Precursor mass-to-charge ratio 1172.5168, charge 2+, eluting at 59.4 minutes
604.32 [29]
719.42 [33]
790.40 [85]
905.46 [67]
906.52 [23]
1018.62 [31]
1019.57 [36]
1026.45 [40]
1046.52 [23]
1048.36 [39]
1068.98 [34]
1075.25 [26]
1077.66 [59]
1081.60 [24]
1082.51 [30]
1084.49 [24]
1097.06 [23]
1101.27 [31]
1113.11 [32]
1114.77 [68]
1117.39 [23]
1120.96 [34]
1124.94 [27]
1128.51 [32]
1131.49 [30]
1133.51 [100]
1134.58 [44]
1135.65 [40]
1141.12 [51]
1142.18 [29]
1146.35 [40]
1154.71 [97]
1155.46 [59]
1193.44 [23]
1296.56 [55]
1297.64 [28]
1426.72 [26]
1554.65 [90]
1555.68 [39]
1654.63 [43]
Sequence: VW[Dioxidation]TSGQVEEYDLDADDINSR (35%)
Measured neutral mass: 2343.019 Da
Fragment assignments: 604.32 [y5], 719.42 [y6], 790.40 [y7 or b7], 905.46 [y8], 906.52 [y8 M+1], 1018.62 [y9], 1048.36 [b9], 1133.51 [y10], 1134.58 [y10 M+1], 1193.44 [b10-H2O], 1296.56 [y11], 1297.64 [y11 M+1], 1554.65 [y13], 1555.68 [y13 M+1]

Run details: Sample conditions: organism: Homo sapiens; material: carotid artery tissue extracellular vesicles. Digest: trypsin. For these measurements the instrument was Orbitrap Fusion Lumos and fragmentation was done by CID. Low-resolution MS/MS; allow 0.5 m/z on fragment masses.